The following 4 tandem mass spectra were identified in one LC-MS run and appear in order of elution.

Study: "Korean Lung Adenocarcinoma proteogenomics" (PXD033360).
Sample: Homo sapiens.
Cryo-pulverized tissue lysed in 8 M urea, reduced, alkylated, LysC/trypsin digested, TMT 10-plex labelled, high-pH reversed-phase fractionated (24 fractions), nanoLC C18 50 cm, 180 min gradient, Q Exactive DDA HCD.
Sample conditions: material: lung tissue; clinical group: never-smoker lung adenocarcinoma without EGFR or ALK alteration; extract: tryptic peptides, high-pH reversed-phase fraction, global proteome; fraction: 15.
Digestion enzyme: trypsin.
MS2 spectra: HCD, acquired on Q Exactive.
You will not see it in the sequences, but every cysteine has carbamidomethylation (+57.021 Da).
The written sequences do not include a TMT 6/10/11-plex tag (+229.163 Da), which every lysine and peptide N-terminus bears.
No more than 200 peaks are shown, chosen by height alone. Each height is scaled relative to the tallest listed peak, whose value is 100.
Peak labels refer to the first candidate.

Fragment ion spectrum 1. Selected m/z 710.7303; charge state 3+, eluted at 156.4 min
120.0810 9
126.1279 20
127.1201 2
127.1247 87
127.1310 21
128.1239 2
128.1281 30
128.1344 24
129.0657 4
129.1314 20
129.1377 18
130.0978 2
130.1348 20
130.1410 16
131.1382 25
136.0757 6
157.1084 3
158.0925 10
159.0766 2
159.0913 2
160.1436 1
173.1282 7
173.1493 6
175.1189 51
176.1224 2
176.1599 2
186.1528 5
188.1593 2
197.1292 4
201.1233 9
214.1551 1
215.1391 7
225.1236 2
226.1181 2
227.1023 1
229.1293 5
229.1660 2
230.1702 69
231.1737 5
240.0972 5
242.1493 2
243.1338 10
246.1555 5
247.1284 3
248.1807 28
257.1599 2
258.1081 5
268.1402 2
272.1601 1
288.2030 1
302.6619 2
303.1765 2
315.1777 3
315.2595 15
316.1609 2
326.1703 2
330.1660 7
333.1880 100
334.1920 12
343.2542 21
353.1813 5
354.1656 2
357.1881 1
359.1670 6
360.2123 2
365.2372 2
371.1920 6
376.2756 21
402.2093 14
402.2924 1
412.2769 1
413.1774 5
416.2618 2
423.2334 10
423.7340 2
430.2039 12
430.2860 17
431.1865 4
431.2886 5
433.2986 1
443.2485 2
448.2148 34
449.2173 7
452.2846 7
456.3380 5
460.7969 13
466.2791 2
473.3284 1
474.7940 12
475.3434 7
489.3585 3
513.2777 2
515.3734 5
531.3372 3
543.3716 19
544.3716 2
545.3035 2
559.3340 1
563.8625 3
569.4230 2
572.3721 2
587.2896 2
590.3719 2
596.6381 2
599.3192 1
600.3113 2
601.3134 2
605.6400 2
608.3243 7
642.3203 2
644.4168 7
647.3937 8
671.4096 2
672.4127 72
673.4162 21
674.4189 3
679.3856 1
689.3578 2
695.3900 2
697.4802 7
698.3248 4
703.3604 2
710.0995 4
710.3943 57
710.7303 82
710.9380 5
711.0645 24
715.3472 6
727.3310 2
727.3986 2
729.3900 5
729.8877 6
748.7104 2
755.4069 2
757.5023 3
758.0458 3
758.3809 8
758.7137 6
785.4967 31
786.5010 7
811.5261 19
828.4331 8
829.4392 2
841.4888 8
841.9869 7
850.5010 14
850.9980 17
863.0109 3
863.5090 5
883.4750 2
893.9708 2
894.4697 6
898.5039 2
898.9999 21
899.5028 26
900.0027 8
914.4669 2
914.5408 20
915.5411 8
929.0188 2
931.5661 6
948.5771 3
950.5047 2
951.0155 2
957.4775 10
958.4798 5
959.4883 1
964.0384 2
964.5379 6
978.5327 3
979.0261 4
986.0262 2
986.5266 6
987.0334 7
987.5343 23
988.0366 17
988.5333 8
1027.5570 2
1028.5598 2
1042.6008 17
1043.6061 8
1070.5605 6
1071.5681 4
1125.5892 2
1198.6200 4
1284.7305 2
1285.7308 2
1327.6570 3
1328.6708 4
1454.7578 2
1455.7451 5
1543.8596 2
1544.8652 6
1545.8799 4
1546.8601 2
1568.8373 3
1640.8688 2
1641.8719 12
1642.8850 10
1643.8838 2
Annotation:
y1	175.1189
y2	246.1555
y3	333.1880
y4	448.2148
y5^2	302.6619
y7^2	423.2334
y10^2	608.3243
y12^2	729.3900
y15^2	893.9708
b1	343.2542
b2	430.2860
b3	543.3716
b4	672.4127
b5	785.4967
b6	914.5408
b7	1042.6008
b9	1284.7305
b12^2	841.4888
b13^2	898.9999
y1-18	157.1084
y1-17	158.0925
y2-17	229.1293
y3-18	315.1777
y3-17	316.1609
y4-18	430.2039
y4-17	431.1865
y5-17	587.2896
y6-17	715.3472
y7-17	828.4331
y8-17	957.4775
y9-17	1070.5605
y10-17	1198.6200
y10-18^2	599.3192
y11-17	1327.6570
b2-18	412.2769
a1	315.2595
a2	402.2924
a3	515.3734
a4	644.4168
a5	757.5023
prec^3	710.3943
int SA	159.0766
int SL-28	173.1282
int SL	201.1233
int QL-28	214.1551
int LE-28	215.1391
int LE-18	225.1236
int EQ-18	240.0972
int QL	242.1493
int LE	243.1338
int EQ	258.1081
int SLE	330.1660
int IEQ-18	353.1813
int RDS	359.1670
int IEQ	371.1920
int SLEI	443.2485
int LQRD	513.2777
whole tag	230.1702
reporter ion	126.1279
reporter ion	127.1201
reporter ion	127.1247
reporter ion	127.1310
reporter ion	128.1239
reporter ion	128.1281
reporter ion	128.1344
reporter ion	129.1314
reporter ion	129.1377
reporter ion	130.1348
reporter ion	130.1410
reporter ion	131.1382
y1 13C	176.1224
whole tag 13C	231.1737
y3 13C	334.1920
y7^2 13C	423.7340
b2 13C	431.2886
y4 13C	449.2173
b3 13C	544.3716
b4 13C	673.4162
b4 13C2	674.4189
prec^3 13C	710.7303
prec^3 13C2	711.0645
y12^2 13C	729.8877
b5 13C	786.5010
y7-17 13C	829.4392
b12^2 13C	841.9869
y15^2 13C	894.4697
b13^2 13C	899.5028
b13^2 13C2	900.0027
b6 13C	915.5411
y8-17 13C	958.4798
y8-17 13C2	959.4883
b7 13C	1043.6061
y9-17 13C	1071.5681
b9 13C	1285.7308
y11-17 13C	1328.6708
Peptide: LSLEIEQLELQRDSAR isolated at M+1 - confident, 99%
Mods: only the fixed ones
Elemental formula: C88[13C]4H158N25[15N]O31
Bond coverage: 13 of 15
Order not shown by the fragments: L8-E9, L10-Q11

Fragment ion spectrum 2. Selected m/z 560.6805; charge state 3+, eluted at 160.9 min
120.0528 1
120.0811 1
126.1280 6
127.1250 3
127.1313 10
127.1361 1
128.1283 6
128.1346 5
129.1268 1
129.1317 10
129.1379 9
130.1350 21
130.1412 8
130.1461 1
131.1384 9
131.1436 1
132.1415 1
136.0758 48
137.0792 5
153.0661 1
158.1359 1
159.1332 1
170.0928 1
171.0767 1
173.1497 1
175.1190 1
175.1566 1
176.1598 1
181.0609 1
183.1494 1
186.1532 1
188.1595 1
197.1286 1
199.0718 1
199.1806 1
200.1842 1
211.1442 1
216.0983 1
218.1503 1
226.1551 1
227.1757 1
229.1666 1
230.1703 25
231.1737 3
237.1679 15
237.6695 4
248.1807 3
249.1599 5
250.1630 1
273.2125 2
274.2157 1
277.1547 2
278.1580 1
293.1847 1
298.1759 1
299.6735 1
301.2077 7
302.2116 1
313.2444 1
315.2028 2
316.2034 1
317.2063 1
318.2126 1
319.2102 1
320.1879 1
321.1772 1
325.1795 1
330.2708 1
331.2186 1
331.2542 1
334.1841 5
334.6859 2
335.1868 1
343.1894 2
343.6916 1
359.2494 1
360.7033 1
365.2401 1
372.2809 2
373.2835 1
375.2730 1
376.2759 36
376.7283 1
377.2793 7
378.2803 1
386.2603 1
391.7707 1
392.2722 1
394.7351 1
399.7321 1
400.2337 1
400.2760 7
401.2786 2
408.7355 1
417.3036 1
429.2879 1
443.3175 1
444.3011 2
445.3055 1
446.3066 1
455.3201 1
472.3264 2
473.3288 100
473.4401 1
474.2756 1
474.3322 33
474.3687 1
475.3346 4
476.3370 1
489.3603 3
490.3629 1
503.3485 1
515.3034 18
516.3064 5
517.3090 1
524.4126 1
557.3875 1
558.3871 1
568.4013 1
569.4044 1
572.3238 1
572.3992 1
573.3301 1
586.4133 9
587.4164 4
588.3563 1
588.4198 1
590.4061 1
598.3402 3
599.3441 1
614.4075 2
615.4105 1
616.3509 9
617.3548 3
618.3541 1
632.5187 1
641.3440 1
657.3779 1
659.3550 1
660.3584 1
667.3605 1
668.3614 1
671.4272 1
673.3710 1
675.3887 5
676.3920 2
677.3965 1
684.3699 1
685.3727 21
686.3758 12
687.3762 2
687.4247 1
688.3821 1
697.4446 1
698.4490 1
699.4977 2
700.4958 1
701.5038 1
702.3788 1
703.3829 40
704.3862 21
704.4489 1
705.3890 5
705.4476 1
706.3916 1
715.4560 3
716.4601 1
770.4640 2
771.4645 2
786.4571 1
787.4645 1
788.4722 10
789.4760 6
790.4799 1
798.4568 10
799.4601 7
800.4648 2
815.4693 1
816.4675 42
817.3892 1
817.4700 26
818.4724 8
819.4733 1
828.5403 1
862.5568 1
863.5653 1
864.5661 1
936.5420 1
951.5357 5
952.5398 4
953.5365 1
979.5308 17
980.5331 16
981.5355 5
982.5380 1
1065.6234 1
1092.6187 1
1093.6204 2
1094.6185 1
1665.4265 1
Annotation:
y1	376.2759
y2	489.3603
y3	590.4061
y4	704.4489
y7	1065.6234
b1	331.2186
b2	444.3011
b3	557.3875
b4	614.4075
b5	715.4560
b6	828.5403
y1-17	359.2494
y3-18	572.3992
y4-17	687.4247
y6-17^2	474.2756
b5-18	697.4446
a4	586.4133
whole tag	230.1703
reporter ion	126.1280
reporter ion	127.1250
reporter ion	127.1313
reporter ion	127.1361
reporter ion	128.1283
reporter ion	128.1346
reporter ion	129.1268
reporter ion	129.1317
reporter ion	129.1379
reporter ion	130.1350
reporter ion	130.1412
reporter ion	130.1461
reporter ion	131.1384
reporter ion	131.1436
reporter ion 13C	132.1415
whole tag 13C	231.1737
y1 13C	377.2793
y1 13C2	378.2803
b2 13C	445.3055
y2 13C	490.3629
b3 13C	558.3871
a4 13C	587.4164
a4 13C2	588.4198
b4 13C	615.4105
b5-18 13C	698.4490
y4 13C	705.4476
b5 13C	716.4601
Peptide: TILGTIM[Oxidation]NTIK isolated at M+1 - probable, 85%; alternatively none of these - unlikely, 15%
Mods: oxidation on M7
Elemental formula: C69[13C]8H137N15[15N]2O21S
Bond coverage: 10 of 10
Order not shown by the fragments: none

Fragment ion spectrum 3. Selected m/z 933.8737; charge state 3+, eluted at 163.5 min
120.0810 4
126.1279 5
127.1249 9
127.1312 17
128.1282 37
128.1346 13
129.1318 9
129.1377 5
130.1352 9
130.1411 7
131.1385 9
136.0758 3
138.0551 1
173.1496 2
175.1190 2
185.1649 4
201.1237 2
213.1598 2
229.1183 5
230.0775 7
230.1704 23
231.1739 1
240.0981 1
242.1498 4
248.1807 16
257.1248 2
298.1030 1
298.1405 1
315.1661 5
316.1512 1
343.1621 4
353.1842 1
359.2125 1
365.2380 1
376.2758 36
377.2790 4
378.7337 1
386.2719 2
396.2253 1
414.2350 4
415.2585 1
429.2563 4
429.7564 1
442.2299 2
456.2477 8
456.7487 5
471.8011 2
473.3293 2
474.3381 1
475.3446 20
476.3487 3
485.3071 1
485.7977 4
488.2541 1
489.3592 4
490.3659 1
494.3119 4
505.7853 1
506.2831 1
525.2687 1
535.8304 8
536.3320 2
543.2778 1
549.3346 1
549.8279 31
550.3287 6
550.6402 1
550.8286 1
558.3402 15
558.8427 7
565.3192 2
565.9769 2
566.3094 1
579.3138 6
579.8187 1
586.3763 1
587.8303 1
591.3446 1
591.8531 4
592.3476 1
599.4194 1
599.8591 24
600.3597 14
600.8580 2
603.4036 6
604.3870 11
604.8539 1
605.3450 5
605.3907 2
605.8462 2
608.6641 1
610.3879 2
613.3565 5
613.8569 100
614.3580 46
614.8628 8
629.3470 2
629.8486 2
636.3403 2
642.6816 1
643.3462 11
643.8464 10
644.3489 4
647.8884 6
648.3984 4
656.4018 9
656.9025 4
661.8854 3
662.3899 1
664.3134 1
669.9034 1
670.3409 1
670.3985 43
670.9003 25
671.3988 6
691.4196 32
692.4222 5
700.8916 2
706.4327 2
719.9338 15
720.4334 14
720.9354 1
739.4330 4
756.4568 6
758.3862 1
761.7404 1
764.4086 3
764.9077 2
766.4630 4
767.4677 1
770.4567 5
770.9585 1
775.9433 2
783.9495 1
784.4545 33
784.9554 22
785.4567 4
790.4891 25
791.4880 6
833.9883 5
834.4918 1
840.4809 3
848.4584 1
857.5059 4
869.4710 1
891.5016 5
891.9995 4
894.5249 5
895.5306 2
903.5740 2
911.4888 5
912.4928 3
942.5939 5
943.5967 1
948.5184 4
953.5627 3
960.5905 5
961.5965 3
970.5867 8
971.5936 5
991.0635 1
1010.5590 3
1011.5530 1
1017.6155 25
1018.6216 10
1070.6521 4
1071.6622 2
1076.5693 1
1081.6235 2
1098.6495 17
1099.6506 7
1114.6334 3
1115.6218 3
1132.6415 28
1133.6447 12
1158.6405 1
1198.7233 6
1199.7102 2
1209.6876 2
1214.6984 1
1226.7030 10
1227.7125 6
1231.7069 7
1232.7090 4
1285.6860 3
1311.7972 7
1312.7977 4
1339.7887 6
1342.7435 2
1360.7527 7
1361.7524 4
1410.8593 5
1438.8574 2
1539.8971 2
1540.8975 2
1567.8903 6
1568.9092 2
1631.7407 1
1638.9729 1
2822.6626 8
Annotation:
y1	376.2758
y2	475.3446
y3	604.3870
y4	691.4196
y5	790.4891
y6	903.5740
y7	960.5905
y8	1017.6155
y9	1132.6415
y10	1231.7069
y11	1360.7527
b1	386.2719
b4	756.4568
b4^2	378.7337
b5	857.5059
b5^2	429.2563
b6	970.5867
b6^2	485.7977
b7	1098.6495
b7^2	549.8279
b8	1226.7030
b8^2	613.8569
b9	1339.7887
b9^2	670.3985
b10	1438.8574
b10^2	719.9338
b11	1567.8903
b11^2	784.4545
b12^2	833.9883
b13^2	891.5016
b15^2	948.5184
y3-18	586.3763
y9-18	1114.6334
y9-17	1115.6218
y11-18	1342.7435
b3-17	610.3879
b4-17	739.4330
b5-17	840.4809
b6-17	953.5627
b7-17	1081.6235
b8-17	1209.6876
b8-18^2	604.8539
b8-17^2	605.3450
b9-17^2	661.8854
b11-17^2	775.9433
a3	599.4194
a6	942.5939
a7	1070.6521
a9	1311.7972
a10	1410.8593
a11	1539.8971
int LV-28	185.1649
int VE-28	201.1237
int LV	213.1598
int VE	229.1183
int DGG	230.0775
int QI	242.1498
int QQ	257.1248
int VSE-18	298.1405
int VSE	316.1512
int DGGI	343.1621
whole tag	230.1704
reporter ion	126.1279
reporter ion	127.1249
reporter ion	127.1312
reporter ion	128.1282
reporter ion	128.1346
reporter ion	129.1318
reporter ion	129.1377
reporter ion	130.1352
reporter ion	130.1411
reporter ion	131.1385
whole tag 13C	231.1739
y1 13C	377.2790
b5^2 13C	429.7564
y2 13C	476.3487
b7^2 13C	550.3287
b7^2 13C2	550.8286
y3 13C	605.3907
b8-17^2 13C	605.8462
b8^2 13C	614.3580
b8^2 13C2	614.8628
b9-17^2 13C	662.3899
b9^2 13C	670.9003
b9^2 13C2	671.3988
y4 13C	692.4222
b10^2 13C	720.4334
b10^2 13C2	720.9354
b11^2 13C	784.9554
b11^2 13C2	785.4567
y5 13C	791.4880
b12^2 13C	834.4918
b13^2 13C	891.9995
a6 13C	943.5967
y7 13C	961.5965
b6 13C	971.5936
y8 13C	1018.6216
a7 13C	1071.6622
b7 13C	1099.6506
y9 13C	1133.6447
b8 13C	1227.7125
y10 13C	1232.7090
a9 13C	1312.7977
y11 13C	1361.7524
a11 13C	1540.8975
Peptide: RQIETLQQLVEVDGGIVSEVK isolated at M+1 - confident, 99%
Mods: only the fixed ones
Elemental formula: C117[13C]8H214N30[15N]2O39
Bond coverage: 18 of 20
Order not shown by the fragments: Q2-E4

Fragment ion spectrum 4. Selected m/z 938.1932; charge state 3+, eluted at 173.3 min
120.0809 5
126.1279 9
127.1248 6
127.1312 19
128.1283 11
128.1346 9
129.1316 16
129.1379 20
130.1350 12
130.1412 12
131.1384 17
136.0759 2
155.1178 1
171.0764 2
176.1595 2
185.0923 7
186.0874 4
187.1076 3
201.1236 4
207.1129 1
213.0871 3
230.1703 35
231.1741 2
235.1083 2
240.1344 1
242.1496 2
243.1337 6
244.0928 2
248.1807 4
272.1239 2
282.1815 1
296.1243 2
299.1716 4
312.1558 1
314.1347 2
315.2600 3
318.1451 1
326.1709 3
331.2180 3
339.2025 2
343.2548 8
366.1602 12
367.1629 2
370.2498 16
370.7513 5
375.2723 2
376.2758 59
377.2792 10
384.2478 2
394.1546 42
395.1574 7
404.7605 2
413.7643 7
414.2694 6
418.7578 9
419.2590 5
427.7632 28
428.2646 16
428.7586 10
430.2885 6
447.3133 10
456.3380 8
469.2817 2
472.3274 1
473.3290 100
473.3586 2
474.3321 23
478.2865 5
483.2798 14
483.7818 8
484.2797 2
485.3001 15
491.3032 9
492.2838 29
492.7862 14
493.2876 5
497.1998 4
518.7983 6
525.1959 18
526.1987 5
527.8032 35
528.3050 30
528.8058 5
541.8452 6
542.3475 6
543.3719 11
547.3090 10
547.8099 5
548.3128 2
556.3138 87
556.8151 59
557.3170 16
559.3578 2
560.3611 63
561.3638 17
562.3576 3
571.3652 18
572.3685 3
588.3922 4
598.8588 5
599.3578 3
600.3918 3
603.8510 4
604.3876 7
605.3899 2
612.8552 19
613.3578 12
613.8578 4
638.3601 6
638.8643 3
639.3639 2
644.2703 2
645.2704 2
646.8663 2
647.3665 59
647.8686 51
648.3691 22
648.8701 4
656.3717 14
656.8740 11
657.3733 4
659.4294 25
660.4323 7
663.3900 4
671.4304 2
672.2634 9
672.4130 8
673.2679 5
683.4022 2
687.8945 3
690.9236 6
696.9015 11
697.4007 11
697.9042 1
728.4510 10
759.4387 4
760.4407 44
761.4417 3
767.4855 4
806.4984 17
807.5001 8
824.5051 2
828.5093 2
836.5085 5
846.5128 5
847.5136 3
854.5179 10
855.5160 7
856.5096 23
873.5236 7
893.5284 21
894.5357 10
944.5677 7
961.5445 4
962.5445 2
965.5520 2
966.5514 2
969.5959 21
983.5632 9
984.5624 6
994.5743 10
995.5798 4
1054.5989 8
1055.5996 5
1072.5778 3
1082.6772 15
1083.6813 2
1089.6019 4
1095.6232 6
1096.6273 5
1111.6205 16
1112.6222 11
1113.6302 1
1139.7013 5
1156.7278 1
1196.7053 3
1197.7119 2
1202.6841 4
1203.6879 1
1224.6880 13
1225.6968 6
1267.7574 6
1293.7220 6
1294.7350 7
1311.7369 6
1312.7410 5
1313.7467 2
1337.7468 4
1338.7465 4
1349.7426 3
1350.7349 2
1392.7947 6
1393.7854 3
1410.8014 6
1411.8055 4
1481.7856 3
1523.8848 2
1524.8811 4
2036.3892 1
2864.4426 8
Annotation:
y1	376.2758
y2	473.3290
y3	560.3611
y4	659.4294
y5	806.4984
y6	893.5284
y7	994.5743
y8	1095.6232
y10	1337.7468
b1	343.2548
b2	456.3380
b3	571.3652
y3-18	542.3475
b5-64	767.4855
b6-64	854.5179
b7-64	983.5632
b8-64	1054.5989
b9-64	1111.6205
b11-64	1311.7369
b12-64	1410.8014
b13-64	1523.8848
a1	315.2600
a3	543.3719
int AGL	242.1496
Imm-F	120.0809
whole tag	230.1703
reporter ion	126.1279
reporter ion	127.1248
reporter ion	127.1312
reporter ion	128.1283
reporter ion	128.1346
reporter ion	129.1316
reporter ion	129.1379
reporter ion	130.1350
reporter ion	130.1412
reporter ion	131.1384
whole tag 13C	231.1741
y1 13C	377.2792
y2 13C	474.3321
y3 13C	561.3638
b3 13C	572.3685
y4 13C	660.4323
y5 13C	807.5001
b6-64 13C	855.5160
y6 13C	894.5357
b7-64 13C	984.5624
y7 13C	995.5798
b8-64 13C	1055.5996
y8 13C	1096.6273
b9-64 13C	1112.6222
b9-64 13C2	1113.6302
b11-64 13C	1312.7410
b11-64 13C2	1313.7467
y10 13C	1338.7465
b12-64 13C	1411.8055
b13-64 13C	1524.8811
Peptide: LIDM[Oxidation]LSEAGLSVIETTSFVSPK isolated at M+1 - probable, 90%
Mods: oxidation on M4
Elemental formula: C120[13C]8H213N25[15N]2O40S
Bond coverage: 12 of 21
Order not shown by the fragments: M4-V12, I13-E14